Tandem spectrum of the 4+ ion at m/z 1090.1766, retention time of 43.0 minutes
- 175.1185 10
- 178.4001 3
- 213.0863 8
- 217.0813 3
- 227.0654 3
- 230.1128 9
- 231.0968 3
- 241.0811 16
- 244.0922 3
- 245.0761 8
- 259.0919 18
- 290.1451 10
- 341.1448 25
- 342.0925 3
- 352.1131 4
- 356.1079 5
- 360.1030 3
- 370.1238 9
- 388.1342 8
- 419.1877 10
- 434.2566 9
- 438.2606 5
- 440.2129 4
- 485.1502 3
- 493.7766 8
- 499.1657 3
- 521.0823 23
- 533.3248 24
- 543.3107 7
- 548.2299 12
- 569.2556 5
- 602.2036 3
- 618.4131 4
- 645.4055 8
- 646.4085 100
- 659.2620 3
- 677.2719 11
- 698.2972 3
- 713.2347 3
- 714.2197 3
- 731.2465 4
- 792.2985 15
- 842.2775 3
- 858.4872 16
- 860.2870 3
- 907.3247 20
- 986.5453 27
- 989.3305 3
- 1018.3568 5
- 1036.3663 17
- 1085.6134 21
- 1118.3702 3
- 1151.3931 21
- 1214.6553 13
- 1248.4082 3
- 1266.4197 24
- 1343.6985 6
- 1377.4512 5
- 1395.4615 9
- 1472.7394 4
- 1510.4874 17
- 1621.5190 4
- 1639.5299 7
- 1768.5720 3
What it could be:
1) [TMTpro]-EVLPDQVEEEEENDDQEEEEEDEDDEDDEEEDR	very high
Modified residues: a TMTpro tag on the N-terminus
Theoretical neutral mass: 4356.6765 Da
Precursor mass error: +0.2 ppm
Intensity explained: 85%
Backbone bonds with an ion: 23 of 32
Measured neutral mass: 4356.677 Da
Residues the ladder does not order: P4-D5, E11-E19
Labelled peaks:
ion	m/z
y1 +R	175.1185
y2 +D	290.1451
y3 +E	419.1877
y4 +E	548.2299
y5 +E	677.2719
y6 +D	792.2985
y7 +D	907.3247
y8 +E	1036.3663
y9 +D	1151.3931
y10 +D	1266.4197
y11 +E	1395.4615
y12 +D	1510.4874
y13 +E	1639.5299
y14 +E	1768.5720
b1 +[TMTpro]-E	434.2566
b2 +V	533.3248
b3 +L	646.4085
b5 +PD	858.4872
b6 +Q	986.5453
b7 +V	1085.6134
b8 +E	1214.6553
b9 +E	1343.6985
b10 +E	1472.7394
y5-H2O	659.2620
y8-H2O	1018.3568
y10-H2O	1248.4082
y11-H2O	1377.4512
y13-H2O	1621.5190
a3	618.4131
PD internal	213.0863
ED-CO internal	217.0813
ED-H2O internal	227.0654
EE-CO internal	231.0968
EE-H2O internal	241.0811
DQ internal	244.0922
ED internal	245.0761
EE internal	259.0919
PDQ internal	341.1448
DED-H2O internal	342.0925
DED internal	360.1030
EEE-H2O internal	370.1238
EEE internal	388.1342
PDQV internal	440.2129
PDQVE internal	569.2556
PDQVEE internal	698.2972

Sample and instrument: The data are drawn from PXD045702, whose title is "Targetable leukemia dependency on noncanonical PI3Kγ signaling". Taxonomy: Homo sapiens. The study examines the dependency of acute leukemia cells on noncanonical PI3Kγ signaling, including PAK1 as a substrate, and the effects of the PI3Kγ inhibitor eganelisib. These runs are two injections of one TMTpro-18plex multiplexed phosphopeptide-enriched sample, so the conditions are mixed within each run. Enzyme used for proteolysis: trypsin. The peptide ions were fragmented by HCD; the mass spectrometer was Orbitrap Fusion Lumos.